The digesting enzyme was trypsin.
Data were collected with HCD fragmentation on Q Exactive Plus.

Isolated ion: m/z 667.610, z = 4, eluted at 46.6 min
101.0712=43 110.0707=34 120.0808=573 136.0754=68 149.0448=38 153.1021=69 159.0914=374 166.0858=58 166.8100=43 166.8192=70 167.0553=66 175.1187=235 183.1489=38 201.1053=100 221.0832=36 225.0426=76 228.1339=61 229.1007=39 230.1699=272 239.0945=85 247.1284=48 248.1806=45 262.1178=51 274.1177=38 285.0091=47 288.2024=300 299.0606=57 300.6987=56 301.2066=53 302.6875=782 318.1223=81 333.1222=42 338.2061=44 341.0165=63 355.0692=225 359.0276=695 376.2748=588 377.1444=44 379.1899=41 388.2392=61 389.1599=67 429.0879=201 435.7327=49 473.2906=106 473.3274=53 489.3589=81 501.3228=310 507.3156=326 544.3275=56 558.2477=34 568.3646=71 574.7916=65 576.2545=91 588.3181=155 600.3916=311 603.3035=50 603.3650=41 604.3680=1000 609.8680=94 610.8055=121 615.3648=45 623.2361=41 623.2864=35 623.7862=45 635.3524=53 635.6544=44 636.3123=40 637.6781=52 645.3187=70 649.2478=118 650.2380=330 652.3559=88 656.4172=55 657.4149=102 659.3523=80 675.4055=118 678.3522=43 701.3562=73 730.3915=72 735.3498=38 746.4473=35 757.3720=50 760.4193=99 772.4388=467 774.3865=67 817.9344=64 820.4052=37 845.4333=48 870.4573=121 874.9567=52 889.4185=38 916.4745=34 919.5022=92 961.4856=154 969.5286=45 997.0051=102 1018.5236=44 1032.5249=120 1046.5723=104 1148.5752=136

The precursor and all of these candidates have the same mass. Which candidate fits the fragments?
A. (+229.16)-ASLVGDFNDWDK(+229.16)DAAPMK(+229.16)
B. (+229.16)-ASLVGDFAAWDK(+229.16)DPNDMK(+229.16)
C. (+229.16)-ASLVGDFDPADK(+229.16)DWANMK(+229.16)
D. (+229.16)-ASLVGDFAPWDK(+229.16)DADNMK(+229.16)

Option A.

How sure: firm, 99%
Assignments: 376.2748 is y1+; 507.3156 is y2+; 604.3680 is y3+; 302.6875 is y3++; 675.4055 is y4+; 338.2061 is y4++; 746.4473 is y5+; 609.8680 is y7++; 760.4193 is y9++; 817.9344 is y10++; 874.9567 is y11++; 301.2066 is b1+; 388.2392 is b2+; 501.3228 is b3+; 600.3916 is b4+; 657.4149 is b5+; 772.4388 is b6+; 919.5022 is b7+; 1148.5752 is b9+; 961.4856 is b13++; 997.0051 is b14++; 1032.5249 is b15++; 473.3274 is a3+; 201.1053 is int. PM-CO; 229.1007 is int. PM; 262.1178 is int. FN; 377.1444 is int. DFN; 473.2906 is int. DK(+229.16); 544.3275 is int. K(+229.16)DA; 588.3181 is int. DK(+229.16)D; 615.3648 is int. K(+229.16)DAA; 659.3523 is int. DK(+229.16)DA; 120.0808 is imm(F); 159.0914 is imm(W); 230.1699 is intact tag